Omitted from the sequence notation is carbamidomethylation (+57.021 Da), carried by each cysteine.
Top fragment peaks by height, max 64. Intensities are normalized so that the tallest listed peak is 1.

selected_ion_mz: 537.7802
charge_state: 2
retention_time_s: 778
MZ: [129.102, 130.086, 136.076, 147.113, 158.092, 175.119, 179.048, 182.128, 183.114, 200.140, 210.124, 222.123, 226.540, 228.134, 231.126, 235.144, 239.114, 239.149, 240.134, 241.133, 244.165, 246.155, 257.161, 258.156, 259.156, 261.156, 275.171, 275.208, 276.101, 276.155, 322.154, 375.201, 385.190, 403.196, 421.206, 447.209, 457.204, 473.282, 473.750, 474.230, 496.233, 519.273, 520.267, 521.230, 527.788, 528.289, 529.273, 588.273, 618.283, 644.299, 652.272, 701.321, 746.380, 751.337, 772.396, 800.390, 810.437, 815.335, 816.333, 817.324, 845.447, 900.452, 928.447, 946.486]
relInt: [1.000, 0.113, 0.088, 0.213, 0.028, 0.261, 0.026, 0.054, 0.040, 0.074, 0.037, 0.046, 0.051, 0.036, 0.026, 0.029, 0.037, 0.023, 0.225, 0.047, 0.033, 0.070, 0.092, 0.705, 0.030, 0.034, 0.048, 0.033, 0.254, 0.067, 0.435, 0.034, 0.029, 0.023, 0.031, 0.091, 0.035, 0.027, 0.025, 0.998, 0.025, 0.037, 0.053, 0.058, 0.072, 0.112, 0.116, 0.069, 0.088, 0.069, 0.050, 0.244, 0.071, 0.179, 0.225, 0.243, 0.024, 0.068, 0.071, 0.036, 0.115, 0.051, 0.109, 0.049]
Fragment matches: 129.102 [y1-H2O], 130.086 [y1-NH3], 147.113 [y1], 257.161 [y2-H2O], 275.171 [y2], 529.273 [p-NH3(2+)], 644.299 [b6], 701.321 [b7], 772.396 [a8], 800.390 [b8], 900.452 [a9], 928.447 [b9]
Match: RDVSGEGVQK - moderate, 75%
Observed mass: 1073.546 Da

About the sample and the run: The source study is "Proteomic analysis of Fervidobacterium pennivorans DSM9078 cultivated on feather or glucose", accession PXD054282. Sampled organism(s): Fervidobacterium pennivorans DSM 9078. Experimental condition: strain: DSM 9078; genome: CP003260. Cleaved with trypsin. What were the spectra measured on? Orbitrap Exploris 480.